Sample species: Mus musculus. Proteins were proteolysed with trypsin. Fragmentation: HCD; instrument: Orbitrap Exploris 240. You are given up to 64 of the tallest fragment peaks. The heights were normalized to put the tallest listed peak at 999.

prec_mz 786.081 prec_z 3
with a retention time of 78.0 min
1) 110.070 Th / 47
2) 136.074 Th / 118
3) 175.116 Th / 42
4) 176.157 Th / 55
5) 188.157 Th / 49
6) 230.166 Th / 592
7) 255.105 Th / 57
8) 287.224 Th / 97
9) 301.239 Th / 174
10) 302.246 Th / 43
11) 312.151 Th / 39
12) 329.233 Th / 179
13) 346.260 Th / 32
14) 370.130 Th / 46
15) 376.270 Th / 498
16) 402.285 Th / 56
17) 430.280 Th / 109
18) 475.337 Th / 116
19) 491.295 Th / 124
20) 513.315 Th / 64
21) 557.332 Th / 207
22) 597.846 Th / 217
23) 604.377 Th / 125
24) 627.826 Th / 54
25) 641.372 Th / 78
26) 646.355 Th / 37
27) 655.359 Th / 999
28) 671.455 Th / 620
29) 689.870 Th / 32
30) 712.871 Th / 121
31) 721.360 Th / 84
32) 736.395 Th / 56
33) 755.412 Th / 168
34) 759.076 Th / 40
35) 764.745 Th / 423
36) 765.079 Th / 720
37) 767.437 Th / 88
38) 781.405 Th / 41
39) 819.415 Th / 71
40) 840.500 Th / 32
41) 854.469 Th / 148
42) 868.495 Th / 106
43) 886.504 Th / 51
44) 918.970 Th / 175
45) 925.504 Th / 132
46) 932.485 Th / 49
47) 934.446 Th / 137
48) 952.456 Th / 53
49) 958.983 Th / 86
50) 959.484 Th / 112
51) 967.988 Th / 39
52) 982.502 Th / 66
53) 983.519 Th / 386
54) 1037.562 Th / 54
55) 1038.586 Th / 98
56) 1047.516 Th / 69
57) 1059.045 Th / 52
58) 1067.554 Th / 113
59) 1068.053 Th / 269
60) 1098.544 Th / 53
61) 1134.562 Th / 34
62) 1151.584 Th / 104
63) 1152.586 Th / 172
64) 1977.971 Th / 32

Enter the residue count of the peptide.
16 amino acid residues.

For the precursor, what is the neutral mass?
2355.221 Da, calculated as (m/z − 1.00728) × 3.

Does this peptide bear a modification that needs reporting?
Yes, report a TMT 6/10/11-plex tag on the N-terminus, oxidation on M3, deamidation on N7 and a TMT 6/10/11-plex tag on K16.

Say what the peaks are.
376.270 y1 +K(+229.16)
491.295 y2 +D
604.377 y3 +L
767.437 y4 +Y
854.469 y5 +S
925.504 y6 +A
1038.586 y7 +L
597.846 y8²⁺ +R
655.359 y9²⁺ +D
712.871 y10²⁺ +N(+0.98)
329.233 b1 +(+229.16)-V
430.280 b2 +T
819.415 b5 +M(+15.99)QN
932.485 b6 +L
1047.516 b7 +N(+0.98)
646.355 y9-H2O²⁺
513.315 b3-CH4SO
641.372 b4-CH4SO
755.412 b5-CH4SO
868.495 b6-CH4SO
983.519 b7-CH4SO
1098.544 b8-CH4SO
301.239 a1
402.285 a2
764.745 prec-CH4SO³⁺
136.074 imm(Y)
230.166 tag ion
765.079 prec-CH4SO³⁺+i

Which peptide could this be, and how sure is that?
(+229.16)-VTM(+15.99)QNLN(+0.98)DRLASYLDK(+229.16) (very strong)